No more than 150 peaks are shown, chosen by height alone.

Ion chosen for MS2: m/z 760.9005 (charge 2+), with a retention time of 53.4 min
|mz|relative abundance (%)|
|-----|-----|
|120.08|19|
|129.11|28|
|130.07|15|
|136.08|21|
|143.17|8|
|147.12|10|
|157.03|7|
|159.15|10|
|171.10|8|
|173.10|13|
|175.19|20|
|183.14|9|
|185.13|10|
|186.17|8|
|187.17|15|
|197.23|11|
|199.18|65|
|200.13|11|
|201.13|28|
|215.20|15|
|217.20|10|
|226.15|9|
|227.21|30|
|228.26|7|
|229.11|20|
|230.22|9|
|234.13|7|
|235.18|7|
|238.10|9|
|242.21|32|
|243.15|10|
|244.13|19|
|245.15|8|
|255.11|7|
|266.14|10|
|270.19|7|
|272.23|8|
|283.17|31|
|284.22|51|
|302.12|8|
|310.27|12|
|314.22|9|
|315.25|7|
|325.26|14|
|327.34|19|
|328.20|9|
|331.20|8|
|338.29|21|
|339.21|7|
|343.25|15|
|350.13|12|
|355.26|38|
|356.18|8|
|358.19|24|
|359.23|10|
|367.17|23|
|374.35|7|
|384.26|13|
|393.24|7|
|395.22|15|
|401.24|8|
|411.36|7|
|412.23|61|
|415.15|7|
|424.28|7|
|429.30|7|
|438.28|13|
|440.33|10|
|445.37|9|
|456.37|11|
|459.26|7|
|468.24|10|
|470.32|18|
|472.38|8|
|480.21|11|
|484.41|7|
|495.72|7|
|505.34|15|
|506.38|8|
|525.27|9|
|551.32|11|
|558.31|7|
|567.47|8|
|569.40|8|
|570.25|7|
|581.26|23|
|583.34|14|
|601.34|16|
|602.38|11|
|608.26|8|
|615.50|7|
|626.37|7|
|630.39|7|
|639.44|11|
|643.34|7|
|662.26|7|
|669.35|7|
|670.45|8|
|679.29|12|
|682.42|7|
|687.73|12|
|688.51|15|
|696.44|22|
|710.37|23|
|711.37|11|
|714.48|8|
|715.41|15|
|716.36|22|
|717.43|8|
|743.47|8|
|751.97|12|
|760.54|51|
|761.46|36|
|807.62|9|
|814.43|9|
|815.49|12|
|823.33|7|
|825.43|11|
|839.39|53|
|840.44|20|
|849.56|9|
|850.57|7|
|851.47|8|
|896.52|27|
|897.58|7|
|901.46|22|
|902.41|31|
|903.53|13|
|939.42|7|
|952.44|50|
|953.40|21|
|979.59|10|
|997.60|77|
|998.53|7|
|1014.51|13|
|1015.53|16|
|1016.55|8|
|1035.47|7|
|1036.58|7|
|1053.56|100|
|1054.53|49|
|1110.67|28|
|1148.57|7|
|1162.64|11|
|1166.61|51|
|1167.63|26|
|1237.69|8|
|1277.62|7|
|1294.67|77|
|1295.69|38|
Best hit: LLGALTLEENEYR
Confidence: 99%
Mods: none
Precursor error: -1.2 ppm
Intensity explained: 34%
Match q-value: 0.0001
Residues whose order the peaks leave open: N10-E11
Matched peaks:
m/z 136.08: immonium Y
m/z 175.19: y1
m/z 199.18: a2
m/z 227.21: b2
m/z 266.14: b3-H2O
m/z 284.22: b3
m/z 327.34: a4
m/z 338.29: y2
m/z 355.26: b4
m/z 356.18: b4 M+1
m/z 440.33: a5
m/z 569.40: b6
m/z 581.26: y4
m/z 682.42: b7
m/z 710.37: y5
m/z 711.37: y5 M+1
m/z 751.97: parent-H2O(2+)
m/z 839.39: y6
m/z 840.44: y6 M+1
m/z 952.44: y7
m/z 953.40: y7 M+1
m/z 1035.47: y8-H2O
m/z 1053.56: y8
m/z 1148.57: y9-H2O
m/z 1166.61: y9
m/z 1167.63: y9 M+1
m/z 1237.69: y10
m/z 1277.62: y11-NH3
m/z 1294.67: y11
m/z 1295.69: y11 M+1

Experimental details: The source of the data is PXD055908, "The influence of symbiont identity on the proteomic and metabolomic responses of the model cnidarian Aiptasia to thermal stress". The sample was taken from Exaiptasia diaphana. Host fraction separated from symbionts by centrifugation, freeze-dried; proteins from metabolite-extraction pellet by filter-aided prep (SDC, reduction, alkylation, trypsin), C18 desalting; nanoLC C18 gradient, Orbitrap Fusion Lumos DDA top-20 HCD, ion-trap MS2. The proteins had been digested by trypsin. Which instrument and fragmentation? Orbitrap Fusion Lumos and HCD. Fragment masses are of low resolution, good to about 0.5 m/z.